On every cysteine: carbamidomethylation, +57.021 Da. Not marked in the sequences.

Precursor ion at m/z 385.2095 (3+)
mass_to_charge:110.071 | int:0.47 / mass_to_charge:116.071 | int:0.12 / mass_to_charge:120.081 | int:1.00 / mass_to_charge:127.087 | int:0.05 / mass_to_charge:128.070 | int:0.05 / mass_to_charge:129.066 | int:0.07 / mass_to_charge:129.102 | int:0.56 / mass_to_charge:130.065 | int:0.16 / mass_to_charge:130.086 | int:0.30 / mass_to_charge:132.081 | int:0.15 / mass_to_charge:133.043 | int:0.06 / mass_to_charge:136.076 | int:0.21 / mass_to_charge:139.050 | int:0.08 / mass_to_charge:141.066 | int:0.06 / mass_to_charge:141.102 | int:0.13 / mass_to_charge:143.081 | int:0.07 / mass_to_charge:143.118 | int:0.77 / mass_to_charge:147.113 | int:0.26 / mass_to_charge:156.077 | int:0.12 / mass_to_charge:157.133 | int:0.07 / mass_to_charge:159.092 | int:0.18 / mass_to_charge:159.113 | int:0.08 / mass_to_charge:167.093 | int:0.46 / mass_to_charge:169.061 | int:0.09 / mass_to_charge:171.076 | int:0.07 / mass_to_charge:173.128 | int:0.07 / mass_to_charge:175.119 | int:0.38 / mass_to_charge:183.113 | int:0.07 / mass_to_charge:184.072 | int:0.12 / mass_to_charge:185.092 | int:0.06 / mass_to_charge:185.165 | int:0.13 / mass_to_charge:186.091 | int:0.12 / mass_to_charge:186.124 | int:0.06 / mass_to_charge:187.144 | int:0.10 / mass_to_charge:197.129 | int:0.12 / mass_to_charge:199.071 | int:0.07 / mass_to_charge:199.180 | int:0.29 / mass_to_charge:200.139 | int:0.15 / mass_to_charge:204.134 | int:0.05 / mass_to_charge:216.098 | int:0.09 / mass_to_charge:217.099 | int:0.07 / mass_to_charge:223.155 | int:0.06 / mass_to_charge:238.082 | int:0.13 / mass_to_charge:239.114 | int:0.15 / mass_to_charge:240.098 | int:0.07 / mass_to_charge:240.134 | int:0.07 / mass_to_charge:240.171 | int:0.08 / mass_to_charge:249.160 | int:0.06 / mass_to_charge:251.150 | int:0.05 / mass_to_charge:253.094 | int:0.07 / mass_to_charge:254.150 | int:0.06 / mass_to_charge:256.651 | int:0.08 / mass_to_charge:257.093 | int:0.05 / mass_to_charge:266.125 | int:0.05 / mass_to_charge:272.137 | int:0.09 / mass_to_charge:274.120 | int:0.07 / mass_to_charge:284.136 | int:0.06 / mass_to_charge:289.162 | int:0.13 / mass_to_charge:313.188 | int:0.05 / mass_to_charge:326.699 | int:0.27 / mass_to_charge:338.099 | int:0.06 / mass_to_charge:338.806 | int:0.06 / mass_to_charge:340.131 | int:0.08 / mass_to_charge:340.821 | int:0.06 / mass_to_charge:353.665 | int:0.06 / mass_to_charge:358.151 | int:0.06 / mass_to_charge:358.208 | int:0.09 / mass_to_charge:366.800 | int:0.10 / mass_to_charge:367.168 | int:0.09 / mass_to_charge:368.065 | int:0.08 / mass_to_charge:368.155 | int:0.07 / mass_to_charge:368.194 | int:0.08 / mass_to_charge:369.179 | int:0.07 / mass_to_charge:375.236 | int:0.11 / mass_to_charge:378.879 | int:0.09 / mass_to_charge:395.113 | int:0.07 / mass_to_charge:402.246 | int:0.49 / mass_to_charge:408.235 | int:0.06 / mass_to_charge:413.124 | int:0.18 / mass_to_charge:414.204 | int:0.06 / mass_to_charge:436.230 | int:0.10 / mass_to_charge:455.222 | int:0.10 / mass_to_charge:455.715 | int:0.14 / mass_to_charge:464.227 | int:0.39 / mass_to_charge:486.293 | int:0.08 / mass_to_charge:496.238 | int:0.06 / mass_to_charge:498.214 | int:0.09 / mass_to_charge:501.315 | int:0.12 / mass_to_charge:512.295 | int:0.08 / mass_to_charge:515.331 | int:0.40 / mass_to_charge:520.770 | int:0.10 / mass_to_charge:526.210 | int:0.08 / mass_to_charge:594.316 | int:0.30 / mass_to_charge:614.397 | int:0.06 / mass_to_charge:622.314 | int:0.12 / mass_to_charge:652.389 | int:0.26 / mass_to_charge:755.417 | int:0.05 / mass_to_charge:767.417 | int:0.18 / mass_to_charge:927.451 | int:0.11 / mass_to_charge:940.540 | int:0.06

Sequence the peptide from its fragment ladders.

Since the precursor at m/z 385.2095 has charge 3+, its neutral mass is 1152.607 Da.

The y series goes from the C-terminus, and its starting value is water plus a proton (19.018):
y1 175.119: +156.101 = R
y2 289.162: +114.043 = N
y3 402.246: +113.084 = L/I
y4 515.331: +113.085 = L/I
y5 652.389: +137.058 = H
y6 767.417: +115.028 = D
y7 927.451: +160.034 = C(+57.02)
Final y -> MH+: 226.16 = a mass that would fit L/I + L/I

Result: [226.16]CDHLLNR, incomplete where a mass is shown. Mass does not tell L from I, so L stands for either.

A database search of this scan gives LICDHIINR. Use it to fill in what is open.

226.16 Da is LI, whose residues add up to 226.168.
Whole peptide: calculated 1152.607 Da, measured 1152.607.

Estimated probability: 99%
Fragment matches: imm H (110.07) | imm C(cam) (133.04) | y(1) (175.12) | a(2) (199.18) | y(2)-NH3 (272.14) | y(2) (289.16) | y(5)²⁺ (326.70) | y(3) (402.25) | int CDH (413.12) | y(7)-H2O²⁺ (455.22) | y(7)-NH3²⁺ (455.72) | y(7)²⁺ (464.23) | y(4) (515.33) | y(8)²⁺ (520.77) | int ICDH (526.21) | y(5) (652.39) | y(6) (767.42) | y(7) (927.45)